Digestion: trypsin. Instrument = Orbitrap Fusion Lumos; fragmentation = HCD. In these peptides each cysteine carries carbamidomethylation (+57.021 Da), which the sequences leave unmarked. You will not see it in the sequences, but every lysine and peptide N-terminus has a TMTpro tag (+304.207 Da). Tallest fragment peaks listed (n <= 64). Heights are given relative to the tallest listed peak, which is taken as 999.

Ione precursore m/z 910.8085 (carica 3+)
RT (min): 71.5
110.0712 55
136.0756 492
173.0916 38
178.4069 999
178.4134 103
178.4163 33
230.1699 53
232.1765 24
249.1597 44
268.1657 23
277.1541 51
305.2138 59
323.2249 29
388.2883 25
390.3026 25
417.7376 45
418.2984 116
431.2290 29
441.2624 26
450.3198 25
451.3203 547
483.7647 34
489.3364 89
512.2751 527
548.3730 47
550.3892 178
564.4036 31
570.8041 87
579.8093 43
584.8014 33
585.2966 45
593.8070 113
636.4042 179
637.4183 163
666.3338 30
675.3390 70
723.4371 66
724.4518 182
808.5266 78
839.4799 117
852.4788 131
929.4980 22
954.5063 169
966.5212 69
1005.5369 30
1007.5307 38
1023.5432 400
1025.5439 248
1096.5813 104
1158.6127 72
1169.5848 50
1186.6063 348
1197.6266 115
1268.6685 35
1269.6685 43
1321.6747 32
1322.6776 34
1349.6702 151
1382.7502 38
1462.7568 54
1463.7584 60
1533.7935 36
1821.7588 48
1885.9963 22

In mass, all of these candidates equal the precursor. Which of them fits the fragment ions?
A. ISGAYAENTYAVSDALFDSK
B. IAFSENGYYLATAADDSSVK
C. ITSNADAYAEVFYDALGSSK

B
Series b and y, matched ions: 4 for A, 21 for B and 2 for C.

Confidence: very high
Annotated peaks: 136.0756 -> imm. Y, 173.0916 -> internal AT, 249.1597 -> internal YL-28, 277.1541 -> internal YL, 305.2138 -> whole tag, 390.3026 -> a1, 418.2984 -> b1, 451.3203 -> y1, 489.3364 -> b2, 550.3892 -> y2, 636.4042 -> b3, 637.4183 -> y3, 723.4371 -> b4, 724.4518 -> y4, 839.4799 -> y5, 852.4788 -> b5, 954.5063 -> y6, 966.5212 -> b6, 1005.5369 -> b7-18, 1007.5307 -> y7-18, 1023.5432 -> b7, 1025.5439 -> y7, 1096.5813 -> y8, 1158.6127 -> a8, 1169.5848 -> b8-17, 1186.6063 -> b8, 1197.6266 -> y9, 1268.6685 -> y10, 1269.6685 -> y10 iso1, 1321.6747 -> a9, 1322.6776 -> a9 iso1, 1349.6702 -> b9, 1462.7568 -> b10, 1463.7584 -> b10 iso1, 1533.7935 -> b11